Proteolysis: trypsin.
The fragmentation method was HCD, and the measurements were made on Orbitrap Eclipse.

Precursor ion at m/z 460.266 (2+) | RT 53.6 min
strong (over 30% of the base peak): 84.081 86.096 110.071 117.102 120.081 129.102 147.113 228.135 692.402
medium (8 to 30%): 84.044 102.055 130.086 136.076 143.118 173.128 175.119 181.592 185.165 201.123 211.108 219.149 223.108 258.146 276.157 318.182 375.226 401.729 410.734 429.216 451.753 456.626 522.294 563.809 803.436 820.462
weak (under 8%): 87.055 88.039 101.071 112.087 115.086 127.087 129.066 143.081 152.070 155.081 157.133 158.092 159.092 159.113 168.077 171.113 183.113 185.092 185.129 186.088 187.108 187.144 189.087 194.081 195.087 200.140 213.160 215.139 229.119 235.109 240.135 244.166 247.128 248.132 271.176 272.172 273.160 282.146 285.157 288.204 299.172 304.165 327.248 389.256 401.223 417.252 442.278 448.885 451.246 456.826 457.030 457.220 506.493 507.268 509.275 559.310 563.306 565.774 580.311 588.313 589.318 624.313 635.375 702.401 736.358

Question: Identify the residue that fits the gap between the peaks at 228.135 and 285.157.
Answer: The observed gap, 57.022, agrees with the residue mass of glycine (G), 57.021.

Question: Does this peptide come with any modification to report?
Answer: The answer is no.

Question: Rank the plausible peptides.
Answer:
1) VQGIFVEK [99%]

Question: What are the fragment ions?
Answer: [(84.044, "imm E-H2O"), (84.081, "imm K-NH3"), (86.096, "imm L/I"), (101.071, "imm Q"), (102.055, "imm E"), (120.081, "imm F"), (129.102, "y1-H2O"), (130.086, "y1-NH3"), (143.118, "GI-CO internal"), (147.113, "y1"), (158.092, "QG-CO internal"), (171.113, "GI internal"), (186.088, "QG internal"), (200.140, "a2"), (201.123, "VE-CO internal"), (211.108, "b2-NH3"), (228.135, "b2"), (229.119, "VE internal"), (258.146, "y2-H2O"), (276.157, "y2"), (285.157, "b3"), (299.172, "QGI internal"), (318.182, "GIF internal"), (375.226, "y3"), (401.729, "y7-H2O^2"), (410.734, "y7^2"), (417.252, "GIFV internal"), (451.753, "p-NH3^2"), (522.294, "y4"), (635.375, "y5"), (692.402, "y6"), (803.436, "y7-NH3"), (820.462, "y7")]

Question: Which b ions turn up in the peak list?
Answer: b2 and b3.